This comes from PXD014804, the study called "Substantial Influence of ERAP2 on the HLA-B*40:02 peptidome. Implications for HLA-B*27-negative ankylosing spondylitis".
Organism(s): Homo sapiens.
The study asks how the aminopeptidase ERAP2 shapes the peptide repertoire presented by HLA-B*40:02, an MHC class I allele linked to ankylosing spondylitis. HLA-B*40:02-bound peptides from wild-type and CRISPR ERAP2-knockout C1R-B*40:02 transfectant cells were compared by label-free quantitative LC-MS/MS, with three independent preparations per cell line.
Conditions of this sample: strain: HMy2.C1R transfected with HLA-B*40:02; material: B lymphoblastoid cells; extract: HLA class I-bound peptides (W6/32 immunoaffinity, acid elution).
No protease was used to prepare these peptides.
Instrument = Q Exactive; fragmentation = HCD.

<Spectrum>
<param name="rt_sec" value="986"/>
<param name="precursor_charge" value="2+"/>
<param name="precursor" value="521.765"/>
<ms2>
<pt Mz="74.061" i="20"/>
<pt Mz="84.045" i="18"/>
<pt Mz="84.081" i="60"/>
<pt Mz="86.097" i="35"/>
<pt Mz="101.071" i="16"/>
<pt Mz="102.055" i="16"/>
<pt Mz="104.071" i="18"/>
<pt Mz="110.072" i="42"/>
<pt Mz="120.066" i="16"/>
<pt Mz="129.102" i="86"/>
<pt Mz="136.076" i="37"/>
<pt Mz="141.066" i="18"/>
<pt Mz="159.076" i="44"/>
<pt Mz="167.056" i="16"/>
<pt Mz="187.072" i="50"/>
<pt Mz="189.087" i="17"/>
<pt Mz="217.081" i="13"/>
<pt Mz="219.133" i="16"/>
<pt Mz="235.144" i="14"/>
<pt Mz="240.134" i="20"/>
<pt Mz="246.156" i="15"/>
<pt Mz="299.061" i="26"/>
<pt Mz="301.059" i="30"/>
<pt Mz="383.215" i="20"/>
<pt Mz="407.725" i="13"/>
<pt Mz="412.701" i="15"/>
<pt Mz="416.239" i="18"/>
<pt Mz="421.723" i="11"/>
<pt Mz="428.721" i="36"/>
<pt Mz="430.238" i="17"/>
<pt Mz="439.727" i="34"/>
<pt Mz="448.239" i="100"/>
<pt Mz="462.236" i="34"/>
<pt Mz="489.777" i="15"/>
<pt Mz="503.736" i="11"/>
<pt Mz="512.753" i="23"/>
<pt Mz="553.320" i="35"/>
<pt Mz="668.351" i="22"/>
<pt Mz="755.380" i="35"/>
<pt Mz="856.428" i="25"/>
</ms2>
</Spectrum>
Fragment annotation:
- y1 +T, 120.066
- y2 +V, 219.133
- b6++, 412.701
- b7++ +V, 462.236
- y1-H2O, 102.055
- b2-H2O, 240.134
- p-H2O++, 512.753
- imm(T), 74.061
- imm(E-H2O), 84.045
- imm(K-NH3), 84.081
- imm(Q), 101.071
- imm(Y), 136.076
ID: KEM(ox)KQYVT [high]
Share of listed intensity explained: 26%
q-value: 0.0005
Source protein: Phosphatidylinositol 3,4,5-trisphosphate-dependent Rac exchanger 1 protein (PREX1, Q8TCU6)
Observed mass: 1041.515 Da